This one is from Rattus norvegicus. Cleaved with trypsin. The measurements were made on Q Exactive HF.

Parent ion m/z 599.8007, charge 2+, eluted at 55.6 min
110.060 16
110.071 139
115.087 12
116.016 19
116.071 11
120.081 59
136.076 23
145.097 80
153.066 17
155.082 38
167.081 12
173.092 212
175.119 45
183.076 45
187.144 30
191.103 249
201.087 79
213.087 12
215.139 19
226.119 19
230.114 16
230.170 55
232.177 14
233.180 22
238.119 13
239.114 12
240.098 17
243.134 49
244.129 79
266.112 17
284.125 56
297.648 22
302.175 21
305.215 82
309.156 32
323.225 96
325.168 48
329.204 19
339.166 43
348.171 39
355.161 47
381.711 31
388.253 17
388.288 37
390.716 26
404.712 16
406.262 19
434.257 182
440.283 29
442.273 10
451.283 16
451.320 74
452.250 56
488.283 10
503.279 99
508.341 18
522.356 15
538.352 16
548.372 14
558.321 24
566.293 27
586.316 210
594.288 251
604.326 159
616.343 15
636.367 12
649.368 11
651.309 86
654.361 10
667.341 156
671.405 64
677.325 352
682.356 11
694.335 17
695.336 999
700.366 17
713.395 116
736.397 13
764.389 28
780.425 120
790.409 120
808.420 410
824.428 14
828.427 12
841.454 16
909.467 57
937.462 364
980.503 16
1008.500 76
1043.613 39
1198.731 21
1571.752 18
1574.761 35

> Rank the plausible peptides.
[+304.2071]-EC[+57.0215]TIEATA 99%

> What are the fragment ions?
695.34	b(3)
808.42	b(4)
937.46	b(5)
677.33	b(3)-H2O
594.29	b(2)
191.10	y(2)
173.09	y(2)-H2O
434.26	b(1)
667.34	a(3)
790.41	b(4)-H2O
780.43	a(4)
305.22	cleaved tag
201.09	internal-EA
244.13	y(3)-H2O
1008.50	b(6)
909.47	a(5)
243.13	internal-IE
183.08	internal-EA-H2O
187.14	internal-TI-CO
566.29	a(2)
215.14	internal-TI
406.26	a(1)
980.50	a(6)

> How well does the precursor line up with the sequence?
Calculation gives m/z 599.8009, hence an error of -0.3 ppm.

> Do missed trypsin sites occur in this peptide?
Zero missed sites.